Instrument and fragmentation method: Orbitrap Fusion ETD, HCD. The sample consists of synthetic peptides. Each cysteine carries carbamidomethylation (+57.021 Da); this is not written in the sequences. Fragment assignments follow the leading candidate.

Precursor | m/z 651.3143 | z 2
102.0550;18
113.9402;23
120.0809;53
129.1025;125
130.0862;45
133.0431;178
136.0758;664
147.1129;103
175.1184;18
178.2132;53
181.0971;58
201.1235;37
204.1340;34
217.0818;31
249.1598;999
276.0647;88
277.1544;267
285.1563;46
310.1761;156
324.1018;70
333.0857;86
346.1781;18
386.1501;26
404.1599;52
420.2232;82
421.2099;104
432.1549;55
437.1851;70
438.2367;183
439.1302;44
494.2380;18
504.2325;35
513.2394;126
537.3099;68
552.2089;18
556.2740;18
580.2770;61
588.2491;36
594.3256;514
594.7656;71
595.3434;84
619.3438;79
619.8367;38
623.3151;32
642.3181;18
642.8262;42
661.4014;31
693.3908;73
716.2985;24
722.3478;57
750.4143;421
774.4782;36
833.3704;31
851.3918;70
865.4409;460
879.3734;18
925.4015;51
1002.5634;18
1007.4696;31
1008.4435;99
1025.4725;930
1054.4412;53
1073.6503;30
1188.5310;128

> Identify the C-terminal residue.
Lysine [K].

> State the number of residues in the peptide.
Length: 11 residues.

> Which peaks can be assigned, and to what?
y1 147.1129; y2 310.1761; y3 438.2367; y5 594.3256; y6 693.3908; y7 750.4143; y8 865.4409; y9 1025.4725; y9 2+ 513.2394; y10 1188.5310; y10 2+ 594.7656; b2 277.1544; b3 437.1851; b4 552.2089; y1-H2O 129.1025; y1-NH3 130.0862; y3-H2O 420.2232; y3-NH3 421.2099; y9-H2O 1007.4696; y9-NH3 1008.4435; y9-H2O 2+ 504.2325; a2 249.1598; int CD 276.0647; int GVQ 285.1563; int YC 324.1018; int CDG 333.0857; int CDGV 432.1549; int YCD 439.1302; imm C(cam) 133.0431; imm Y 136.0758

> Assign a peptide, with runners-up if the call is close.
LYCDGVGVQYK
Match confidence: 99%